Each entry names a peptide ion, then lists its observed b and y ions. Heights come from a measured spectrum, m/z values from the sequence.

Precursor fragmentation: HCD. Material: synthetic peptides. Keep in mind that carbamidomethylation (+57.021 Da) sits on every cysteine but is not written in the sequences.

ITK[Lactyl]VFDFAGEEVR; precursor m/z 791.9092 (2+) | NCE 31
175.1190|999 [y1+]
1069.4949|791 [y9+]
807.3995|693 [y7+]
415.2551|541 [b3+]
922.4265|519 [y8+]
660.3311|496 [y6+]
1168.5634|450 [y10+]
589.2940|401 [y5+]
215.1390|354 [b2+]
274.1874|285 [y2+]
735.3672|239 [y12++]
532.2725|144 [y4+]
514.3235|74 [b4+]
1368.6794|70 [y11+]
1469.7271|64 [y12+]
684.8433|46 [y11++]
462.2473|25 [b7++]
1180.5885|21 [b10+]
404.2034|6 [y7++]

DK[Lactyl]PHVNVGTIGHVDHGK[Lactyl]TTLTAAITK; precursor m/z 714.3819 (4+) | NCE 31
714.8883|999 [y13++]
248.1605|341 [y2+]
316.1503|311 [b2+]
147.1128|290 [y1+]
604.3665|247 [y6+]
713.8755|224 [b13++]
382.1903|210 [b6++]
832.9520|187 [y15++]
861.4626|185 [y16++]
460.2352|172 [b8++]
612.3389|161 [y17+++]
919.5459|150 [y9+]
818.4982|140 [y8+]
503.3188|123 [y5+]
868.4291|121 [b16++]
997.0393|116 [y19++]
510.7591|81 [b9++]
555.6370|79 [y15+++]
713.3590|77 [b19+++]
968.4872|77 [b17++]
649.3304|74 [b5+]
560.3346|73 [y10++]
1103.5950|72 [y21++]
288.1521|67 [b7+++]
588.8453|67 [y11++]
574.6442|64 [y16+++]
814.7748|63 [y23+++]
1247.6378|54 [b23++]
717.4505|52 [y7+]
361.2445|47 [y3+]
664.3413|46 [b12++]
550.2620|45 [b4+]
1020.5109|42 [b9+]
918.0047|41 [y17++]
413.2031|41 [b3+]
968.5286|37 [y18++]
769.0885|29 [y22+++]
764.4225|26 [y14++]
1221.6586|26 [y23++]
460.2766|24 [y9++]
736.0657|24 [y21+++]
646.0215|24 [y18+++]
432.2816|22 [y4+]
1119.6620|20 [y10+]
431.7245|18 [b7++]
665.0286|14 [y19+++]
567.3011|14 [b10++]
476.2528|11 [b13+++]
1190.6165|9 [b11+]
763.3734|8 [b6+]

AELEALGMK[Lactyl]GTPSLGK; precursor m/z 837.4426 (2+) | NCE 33
501.3031|999 [y5+]
1047.5503|867 [y10+]
201.0870|540 [b2+]
314.1711|518 [b3+]
659.3723|417 [y7+]
859.4883|265 [y8+]
1231.6715|245 [y12+]
1160.6344|219 [y11+]
204.1343|187 [y2+]
990.5289|171 [y9+]
514.2507|153 [b5+]
317.2183|134 [y3+]
443.2137|121 [b4+]
1360.7141|113 [y13+]
147.1128|95 [y1+]
602.3508|95 [y6+]
404.2504|59 [y4+]
684.3563|48 [b7+]
627.3348|34 [b6+]

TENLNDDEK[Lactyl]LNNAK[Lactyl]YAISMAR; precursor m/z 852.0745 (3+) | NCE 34
811.4131|999 [y7+]
648.3497|602 [y6+]
1011.5292|575 [y8+]
464.2286|469 [y4+]
812.4298|461 [y13++]
577.3126|299 [y5+]
1082.5663|245 [y9+]
231.0975|226 [b2+]
345.1405|208 [b3+]
1310.6521|200 [y11+]
175.1190|173 [y1+]
1196.6093|167 [y10+]
377.1966|91 [y3+]
458.2245|72 [b4+]
246.1561|71 [y2+]
1131.4800|64 [b9+]
931.3640|58 [b8+]
1543.6870|55 [b13+]
1423.7362|52 [y12+]
687.2944|40 [b6+]
572.2675|32 [b5+]
506.2682|29 [y8++]
802.3214|27 [b7+]
1244.5641|27 [b10+]
1358.6071|14 [b11+]
1472.6499|12 [b12+]
541.7868|8 [y9++]

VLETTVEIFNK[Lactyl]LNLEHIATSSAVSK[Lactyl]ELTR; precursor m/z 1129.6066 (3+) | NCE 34
1321.6958|999 [y12+]
213.1598|763 [b2+]
175.1190|543 [y1+]
1251.6636|540 [y21++]
1434.7799|531 [y13+]
1571.8387|469 [y14+]
805.4414|435 [y6+]
1250.6587|256 [y11+]
975.5469|240 [y8+]
1573.8472|191 [b13+]
276.1666|158 [y2+]

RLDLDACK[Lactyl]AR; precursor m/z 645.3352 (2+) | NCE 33
613.3304|999 [b5+]
385.2194|715 [b3+]
175.1190|637 [y1+]
677.3399|352 [y5+]
684.3675|141 [b6+]
270.1924|94 [b2+]
498.3035|74 [b4+]
446.2722|53 [y3+]
246.1561|48 [y2+]

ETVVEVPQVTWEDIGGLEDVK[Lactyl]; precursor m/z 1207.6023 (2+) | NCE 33
1757.8593|999 [y15+]
789.3989|589 [y7+]
330.1660|532 [b3+]
429.2344|515 [b4+]
558.2770|458 [b5+]
1433.6794|413 [y12+]
902.4829|378 [y8+]
1017.5099|245 [y9+]
1332.6318|245 [y11+]
732.3774|187 [y6+]
231.0975|181 [b2+]
1146.5525|180 [y10+]
562.2719|124 [y4+]
1532.7479|122 [y13+]
879.4332|118 [y15++]
1856.9276|83 [y16+]

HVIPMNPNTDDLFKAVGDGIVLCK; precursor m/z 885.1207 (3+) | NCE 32
350.2187|999 [b3+]
237.1346|646 [b2+]
692.3549|426 [b6+]
147.1128|160 [y1+]
1347.6361|135 [b12+]
420.2275|118 [y3+]
861.4499|88 [y8+]
804.4284|85 [y7+]
447.2714|77 [b4+]
519.2960|76 [y4+]
307.1435|68 [y2+]
502.7527|41 [b9++]
578.3119|40 [b5+]
1004.4982|35 [b9+]
1031.5554|32 [y10+]
1117.5674|30 [b21++]

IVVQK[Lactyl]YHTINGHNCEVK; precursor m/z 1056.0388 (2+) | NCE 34
213.1598|999 [b2+]
640.4028|340 [b5+]
940.5251|225 [b7+]
1041.5728|216 [b8+]
1154.6569|184 [b9+]
312.2282|177 [b3+]
246.1812|176 [y2+]
843.3777|140 [y7+]
440.2867|133 [b4+]

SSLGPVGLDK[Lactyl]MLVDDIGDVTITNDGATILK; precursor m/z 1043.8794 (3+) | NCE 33
932.5048|999 [y9+]
1146.6365|922 [y11+]
1045.5887|466 [y10+]
1417.7533|404 [y14+]
831.4570|359 [y8+]
602.3872|325 [y6+]
1157.5870|225 [b11+]
1270.6711|221 [b12+]
260.1969|213 [y2+]
541.2980|212 [b6+]
474.3286|183 [y4+]
147.1128|177 [y1+]
1026.5466|155 [b10+]
717.4141|145 [y7+]
187.1441|137 [y3++]
1599.7935|136 [b15+]
1369.7396|125 [b13+]
373.2809|120 [y3+]
711.4036|106 [b8+]
1245.7048|105 [y12+]
1360.7318|90 [y13+]
826.4305|83 [b9+]
513.7769|70 [b10++]
345.1768|67 [b4+]
545.3657|61 [y5+]
635.8392|58 [b12++]
1484.7665|44 [b14+]
598.3195|43 [b7+]
1645.8643|42 [y16+]
1421.7413|36 [y27++]

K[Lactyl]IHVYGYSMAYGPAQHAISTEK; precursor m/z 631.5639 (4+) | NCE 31
651.3279|999 [y12++]
569.7962|930 [y11++]
541.2855|918 [y10++]
147.1128|785 [y1+]
687.3401|545 [b18+++]
770.4196|501 [b6+]
686.8464|482 [y13++]
1020.5149|463 [b8+]
648.3563|390 [y6+]
752.3666|321 [y14++]
933.4828|315 [b7+]
464.2351|219 [y4+]
713.3981|214 [b5+]
577.3192|172 [y5+]
510.7611|135 [b8++]
361.1927|127 [y10+++]
550.3348|124 [b4+]
785.4152|124 [y7+]
1138.5851|117 [y11+]
380.1999|115 [y11+++]
289.1632|112 [y5++]
492.7591|109 [y9++]
377.2031|106 [y3+]
576.2813|106 [b9++]
611.7999|98 [b10++]
1222.5925|93 [b10+]
913.4738|92 [y8+]
467.2451|92 [b7++]
580.2801|75 [b15+++]
451.2664|73 [b3+]
275.6710|61 [b4++]
984.5109|56 [y9+]
1301.6484|55 [y12+]
795.8827|31 [y15++]
1081.5636|23 [y10+]
716.3508|19 [b19+++]
314.2074|12 [b2+]
1539.7301|11 [b13+]

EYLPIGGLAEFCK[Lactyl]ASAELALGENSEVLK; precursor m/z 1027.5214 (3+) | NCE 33
875.4469|999 [y8+]
293.1132|522 [b2+]
988.5309|468 [y9+]
1059.5681|421 [y10+]
1172.6521|186 [y11+]
818.4254|167 [y7+]
260.1969|157 [y2+]
689.3828|153 [y6+]
147.1128|132 [y1+]
1301.6947|129 [y12+]
406.1973|125 [b3+]
359.2653|122 [y3+]
843.4611|119 [b8+]
1459.7639|103 [y14+]
1043.5408|95 [b10+]
730.3770|87 [b7+]
730.3856|87 [y14++]
575.3399|87 [y5+]
1190.6093|85 [b11+]
914.4982|81 [b9+]
1372.7318|71 [y13+]
488.3079|70 [y4+]
503.2500|65 [b4+]
1530.8010|62 [y15+]
616.3341|60 [b5+]
673.3555|44 [b6+]
1176.0936|14 [y21++]
494.7691|13 [y9++]
1730.9171|12 [y16+]
775.8816|10 [b13++]
945.9775|10 [y17++]